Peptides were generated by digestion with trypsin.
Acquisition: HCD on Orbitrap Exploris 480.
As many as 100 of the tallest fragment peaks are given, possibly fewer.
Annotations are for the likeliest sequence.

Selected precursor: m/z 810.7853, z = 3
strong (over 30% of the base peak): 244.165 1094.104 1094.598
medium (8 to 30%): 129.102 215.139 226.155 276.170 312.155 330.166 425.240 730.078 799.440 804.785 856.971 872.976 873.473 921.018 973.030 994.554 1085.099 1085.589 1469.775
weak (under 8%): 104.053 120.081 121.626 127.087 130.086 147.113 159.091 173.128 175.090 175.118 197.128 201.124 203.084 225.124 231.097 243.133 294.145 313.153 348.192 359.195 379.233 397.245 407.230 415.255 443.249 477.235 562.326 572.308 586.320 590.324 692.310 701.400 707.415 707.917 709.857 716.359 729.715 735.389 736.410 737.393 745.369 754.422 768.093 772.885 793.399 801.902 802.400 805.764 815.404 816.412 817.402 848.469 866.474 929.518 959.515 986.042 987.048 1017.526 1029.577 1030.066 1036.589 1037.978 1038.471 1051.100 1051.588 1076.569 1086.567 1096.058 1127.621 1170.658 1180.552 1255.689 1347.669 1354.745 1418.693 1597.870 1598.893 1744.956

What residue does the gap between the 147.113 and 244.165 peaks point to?
Observed difference: 97.052. Matching residue: proline (P). Residue mass: 97.053.

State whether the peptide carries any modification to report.
No modification to report.

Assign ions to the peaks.
147.113: y1 | 244.165: y2 | 359.195: y3 | 586.320: y5 | 959.515: y8 | 707.415: y12 2+ | 856.971: y15 2+ | 921.018: y16 2+ | 994.554: y17 2+ | 1051.100: y18 2+ | 1094.598: y19 2+ | 730.078: y19 3+ | 243.133: b2 | 330.166: b3 | 443.249: b4 | 590.324: b5 | 1017.526: b9 | 736.410: b13 2+ | 866.474: b15 2+ | 987.048: b17 2+ | 1036.589: b18 2+ | 1094.104: b19 2+ | 129.102: y1-H2O | 130.086: y1-NH3 | 226.155: y2-H2O | 1127.621: y10-NH3 | 1597.870: y14-H2O | 799.440: y14-H2O 2+ | 848.469: y15-NH3 2+ | 986.042: y17-NH3 2+ | 225.124: b2-H2O | 312.155: b3-H2O | 425.240: b4-H2O | 572.308: b5-H2O | 1085.099: b19-H2O 2+ | 1085.589: b19-NH3 2+ | 215.139: a2 | 415.255: a4 | 562.326: a5 | 804.785: precursor-H2O 3+ | 173.128: internal-IS-CO | 201.124: internal-IS | 276.170: internal-FK | 348.192: internal-SIF | 716.359: internal-PYIQVD | 120.081: imm(F) | 707.917: y12 2+ isotope

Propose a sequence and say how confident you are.
EISIFKPSDRIGKPYIQVDPK - almost certain